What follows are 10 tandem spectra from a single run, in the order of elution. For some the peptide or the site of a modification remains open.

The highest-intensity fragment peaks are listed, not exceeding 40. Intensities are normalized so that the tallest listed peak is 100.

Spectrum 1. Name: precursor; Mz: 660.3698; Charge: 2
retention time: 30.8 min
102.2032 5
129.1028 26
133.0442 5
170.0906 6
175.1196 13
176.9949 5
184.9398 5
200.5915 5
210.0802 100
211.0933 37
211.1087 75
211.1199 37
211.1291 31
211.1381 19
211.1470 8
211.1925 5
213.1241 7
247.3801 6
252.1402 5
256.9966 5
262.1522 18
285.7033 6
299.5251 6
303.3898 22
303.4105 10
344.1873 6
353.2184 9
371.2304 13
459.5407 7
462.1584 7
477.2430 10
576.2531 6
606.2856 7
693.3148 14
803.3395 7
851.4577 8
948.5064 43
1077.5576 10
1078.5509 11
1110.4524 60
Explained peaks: nothing assigned
Candidate: not identified
Measured neutral mass: 1318.725 Da

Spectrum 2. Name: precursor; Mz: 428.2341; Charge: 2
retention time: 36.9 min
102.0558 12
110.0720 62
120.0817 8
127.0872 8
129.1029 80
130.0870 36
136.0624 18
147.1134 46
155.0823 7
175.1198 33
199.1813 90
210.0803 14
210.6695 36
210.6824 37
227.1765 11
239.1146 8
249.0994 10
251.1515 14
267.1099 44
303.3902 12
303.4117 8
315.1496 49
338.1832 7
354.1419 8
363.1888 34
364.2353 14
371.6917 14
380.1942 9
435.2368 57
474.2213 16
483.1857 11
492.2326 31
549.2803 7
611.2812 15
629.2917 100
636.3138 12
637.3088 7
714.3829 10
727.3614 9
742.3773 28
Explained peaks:
102.06 → immonium E
110.07 → immonium H
129.10 → y(1)-18
130.09 → y(1)-17
147.11 → y(1)
199.18 → a(2)
227.18 → b(2)
239.11 → internal-HE-28
249.10 → internal-HE-18
251.15 → internal-LH
267.11 → internal-HE
315.15 → y(5)^2
354.14 → internal-HES
363.19 → y(3)
364.24 → b(3)
371.69 → y(6)^2
380.19 → internal-LHE
474.22 → y(4)-18
483.19 → internal-HESE
492.23 → y(4)
611.28 → y(5)-18
629.29 → y(5)
742.38 → y(6)
Candidate: LLHESEK (prob. 85%)
Modified residues: none
Calculated monoisotopic mass: 854.4498 Da
Matched intensity: 72%
Cleavages seen: 5 of 6
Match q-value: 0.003
Measured neutral mass: 854.454 Da

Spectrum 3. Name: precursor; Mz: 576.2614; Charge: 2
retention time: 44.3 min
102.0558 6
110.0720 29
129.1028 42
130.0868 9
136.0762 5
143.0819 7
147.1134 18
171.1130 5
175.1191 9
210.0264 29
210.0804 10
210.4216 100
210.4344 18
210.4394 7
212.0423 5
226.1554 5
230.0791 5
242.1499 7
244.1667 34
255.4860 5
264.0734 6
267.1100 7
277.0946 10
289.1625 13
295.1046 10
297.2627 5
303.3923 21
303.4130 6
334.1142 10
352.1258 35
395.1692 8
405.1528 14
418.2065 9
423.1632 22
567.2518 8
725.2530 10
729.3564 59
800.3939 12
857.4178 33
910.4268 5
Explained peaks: nothing assigned
Candidate: unidentified
Measured neutral mass: 1150.508 Da

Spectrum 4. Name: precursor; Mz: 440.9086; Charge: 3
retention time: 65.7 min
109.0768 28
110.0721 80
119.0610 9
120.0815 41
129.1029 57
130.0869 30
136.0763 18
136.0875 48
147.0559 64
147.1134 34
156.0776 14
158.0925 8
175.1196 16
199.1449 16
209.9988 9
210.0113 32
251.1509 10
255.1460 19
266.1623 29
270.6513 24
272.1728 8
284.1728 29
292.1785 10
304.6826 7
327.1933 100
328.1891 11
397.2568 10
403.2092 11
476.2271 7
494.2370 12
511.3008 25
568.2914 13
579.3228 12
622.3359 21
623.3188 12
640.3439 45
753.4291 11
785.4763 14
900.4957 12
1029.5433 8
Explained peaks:
110.07 → immonium H
120.08 → immonium F
129.10 → b(2)^2
130.09 → y(1)-17
136.08 → immonium Y
147.11 → y(1)
266.16 → y(2)-18
284.17 → y(2)
292.18 → b(6)^2
Candidate: KKAAPSYSFGHK (prob. 55%)
Measured neutral mass: 1319.704 Da

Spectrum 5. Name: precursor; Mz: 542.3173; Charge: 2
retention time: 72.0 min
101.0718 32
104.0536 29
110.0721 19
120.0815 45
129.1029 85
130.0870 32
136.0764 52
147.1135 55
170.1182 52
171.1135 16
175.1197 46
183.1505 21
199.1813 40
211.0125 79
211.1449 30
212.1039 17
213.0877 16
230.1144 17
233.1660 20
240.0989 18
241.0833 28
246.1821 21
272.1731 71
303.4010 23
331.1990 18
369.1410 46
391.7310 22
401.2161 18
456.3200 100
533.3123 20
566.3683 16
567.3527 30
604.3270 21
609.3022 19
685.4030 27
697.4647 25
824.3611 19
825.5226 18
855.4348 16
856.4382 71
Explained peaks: nothing assigned
Candidate: unknown
Measured neutral mass: 1082.620 Da

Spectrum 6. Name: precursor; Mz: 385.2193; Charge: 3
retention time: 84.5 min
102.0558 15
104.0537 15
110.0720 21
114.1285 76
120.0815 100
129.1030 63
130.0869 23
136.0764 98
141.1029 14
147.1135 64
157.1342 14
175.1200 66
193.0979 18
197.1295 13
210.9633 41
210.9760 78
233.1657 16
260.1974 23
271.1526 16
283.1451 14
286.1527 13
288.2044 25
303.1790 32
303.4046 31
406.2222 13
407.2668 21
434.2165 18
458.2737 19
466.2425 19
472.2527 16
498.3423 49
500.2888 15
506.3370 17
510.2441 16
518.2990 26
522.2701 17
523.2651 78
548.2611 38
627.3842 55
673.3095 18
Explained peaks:
102.06 → immonium E
120.08 → immonium F
136.08 → immonium Y
175.12 → y(1)
286.15 → y(2)-17
303.18 → y(2)
466.24 → y(3)
500.29 → b(4)-18
518.30 → b(4)
523.27 → y(4)
Candidate: KFLEIGYQR (prob. 95%)
Modified residues: none
Calculated monoisotopic mass: 1152.6291 Da
Matched intensity: 35%
Cleavages seen: 5 of 8
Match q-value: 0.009
Measured neutral mass: 1152.636 Da

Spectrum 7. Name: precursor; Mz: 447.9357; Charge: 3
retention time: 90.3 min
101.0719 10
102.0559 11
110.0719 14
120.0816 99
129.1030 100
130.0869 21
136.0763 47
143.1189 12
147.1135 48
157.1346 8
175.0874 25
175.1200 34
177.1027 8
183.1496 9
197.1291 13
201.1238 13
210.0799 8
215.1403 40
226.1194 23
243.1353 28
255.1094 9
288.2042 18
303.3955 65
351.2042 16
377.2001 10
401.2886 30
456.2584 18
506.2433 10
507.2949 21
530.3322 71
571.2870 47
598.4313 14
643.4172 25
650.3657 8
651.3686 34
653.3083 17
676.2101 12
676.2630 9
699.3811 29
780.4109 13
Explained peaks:
102.06 → immonium E
175.12 → y(1)
255.11 → b(2)-17
288.20 → y(2)
401.29 → y(3)
456.26 → b(4)
530.33 → y(4)
571.29 → b(5)
643.42 → y(5)
699.38 → b(6)
Candidate: DRLADKLEIIR (prob. 99%)
Modified residues: none
Calculated monoisotopic mass: 1340.7776 Da
Matched intensity: 28%
Cleavages seen: 7 of 10
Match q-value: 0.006
Measured neutral mass: 1340.785 Da

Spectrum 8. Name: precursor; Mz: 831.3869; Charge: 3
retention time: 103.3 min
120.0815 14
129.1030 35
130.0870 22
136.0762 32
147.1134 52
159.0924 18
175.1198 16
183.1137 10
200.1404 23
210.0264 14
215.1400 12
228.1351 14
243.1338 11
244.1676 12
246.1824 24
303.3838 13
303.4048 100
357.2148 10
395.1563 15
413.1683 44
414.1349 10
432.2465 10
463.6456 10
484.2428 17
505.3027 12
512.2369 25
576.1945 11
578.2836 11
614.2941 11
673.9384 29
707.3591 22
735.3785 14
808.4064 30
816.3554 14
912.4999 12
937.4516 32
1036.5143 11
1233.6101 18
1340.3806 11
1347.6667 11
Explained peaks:
129.10 → y(1)-18
130.09 → y(1)-17
147.11 → y(1)
159.09 → immonium W
183.11 → a(2)
395.16 → b(4)-18
413.17 → b(4)
484.24 → a(5)
505.30 → y(5)
512.24 → b(5)
614.29 → internal-PDKWS
707.36 → y(7)
808.41 → y(8)
937.45 → y(9)
1036.51 → y(10)
Candidate: [Gln->pyro-Glu]-QVSDVEPDKWSSDVETSDGTSIK (prob. 90%)
Modified residues: cyclisation to pyroglutamate on the N-terminus
Calculated monoisotopic mass: 2491.1238 Da
Matched intensity: 44%
Cleavages seen: 8 of 22
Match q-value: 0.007
Measured neutral mass: 2491.139 Da

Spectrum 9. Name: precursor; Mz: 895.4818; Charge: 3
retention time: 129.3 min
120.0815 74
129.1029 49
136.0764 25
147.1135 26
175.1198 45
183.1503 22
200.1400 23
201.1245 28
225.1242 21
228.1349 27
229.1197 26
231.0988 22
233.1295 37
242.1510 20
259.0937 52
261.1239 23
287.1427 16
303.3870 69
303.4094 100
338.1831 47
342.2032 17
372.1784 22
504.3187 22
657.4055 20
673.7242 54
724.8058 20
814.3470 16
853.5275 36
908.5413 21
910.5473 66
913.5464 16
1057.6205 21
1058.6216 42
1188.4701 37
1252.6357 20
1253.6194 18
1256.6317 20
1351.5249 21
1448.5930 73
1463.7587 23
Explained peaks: nothing assigned
Candidate: no reliable match
Measured neutral mass: 2683.424 Da

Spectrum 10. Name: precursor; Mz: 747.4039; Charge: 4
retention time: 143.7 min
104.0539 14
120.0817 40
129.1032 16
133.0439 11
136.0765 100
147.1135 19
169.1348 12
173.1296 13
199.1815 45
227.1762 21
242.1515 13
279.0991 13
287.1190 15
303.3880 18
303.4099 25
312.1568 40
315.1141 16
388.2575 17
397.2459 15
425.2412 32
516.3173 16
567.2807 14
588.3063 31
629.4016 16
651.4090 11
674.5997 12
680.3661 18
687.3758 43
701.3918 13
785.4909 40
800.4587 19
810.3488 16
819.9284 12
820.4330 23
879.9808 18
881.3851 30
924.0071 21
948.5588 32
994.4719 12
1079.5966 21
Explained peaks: nothing assigned
Candidate: no reliable match
Measured neutral mass: 2985.586 Da

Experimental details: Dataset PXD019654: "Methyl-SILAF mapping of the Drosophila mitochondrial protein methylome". Sample: Drosophila melanogaster. Digestion enzyme: trypsin. Fragmentation technique: HCD.